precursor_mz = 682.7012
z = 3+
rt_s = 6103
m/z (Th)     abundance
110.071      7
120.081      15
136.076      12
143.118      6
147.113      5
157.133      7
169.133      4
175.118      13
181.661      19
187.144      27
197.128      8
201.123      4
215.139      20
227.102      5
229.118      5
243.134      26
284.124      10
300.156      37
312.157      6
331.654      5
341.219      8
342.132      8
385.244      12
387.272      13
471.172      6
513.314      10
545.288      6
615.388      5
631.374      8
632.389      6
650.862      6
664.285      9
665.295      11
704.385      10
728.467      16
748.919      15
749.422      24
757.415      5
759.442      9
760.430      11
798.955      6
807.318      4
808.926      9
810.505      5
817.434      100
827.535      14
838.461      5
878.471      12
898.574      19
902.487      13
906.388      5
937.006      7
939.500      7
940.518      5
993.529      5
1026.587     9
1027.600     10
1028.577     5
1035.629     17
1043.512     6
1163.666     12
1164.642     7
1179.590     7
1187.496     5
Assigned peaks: 110.07: immonium H; 175.12: y1; 201.12: internal-LD-CO; 215.14: a2; 227.10: internal-PE; 229.12: internal-LD; 243.13: b2; 300.16: b3; 342.13: internal-PED; 387.27: y3; 471.17: internal-PEDE; 615.39: y5; 704.39: y12^2+; 728.47: y6; 808.93: y14-NH3^2+; 810.51: y7-NH3; 817.43: y14^2+; 827.54: y7; 898.57: y8; 902.49: y16^2+; 1035.63: y9
What it could be:
- LEGLPEDEQHAVLLDLVR (prob. 99%)
Mods: none | Molecular formula: C90H148N24O30 | Monoisotopic mass: 2045.0793 Da | Error: +1.2 ppm | Intensity explained: 48% | Cleavages seen: 11 of 17 | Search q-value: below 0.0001 | From protein: Mycoketide-CoA synthase (pks12, I6XD69) | Protein positions: 3985-4002 | Protein's organism: Mycobacterium tuberculosis | Precursor neutral mass: 2045.082 Da | Order not shown by the fragments: L1-E2, P5-E6, D7-Q9, L14-D15, L16-V17

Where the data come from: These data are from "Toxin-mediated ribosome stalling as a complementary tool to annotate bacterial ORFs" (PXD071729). The sample is from Mycobacterium tuberculosis H37Rv. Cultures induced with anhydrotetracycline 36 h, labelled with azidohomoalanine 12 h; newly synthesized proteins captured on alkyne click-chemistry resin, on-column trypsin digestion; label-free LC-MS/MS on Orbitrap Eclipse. The digesting enzyme was trypsin. Run on Orbitrap Eclipse.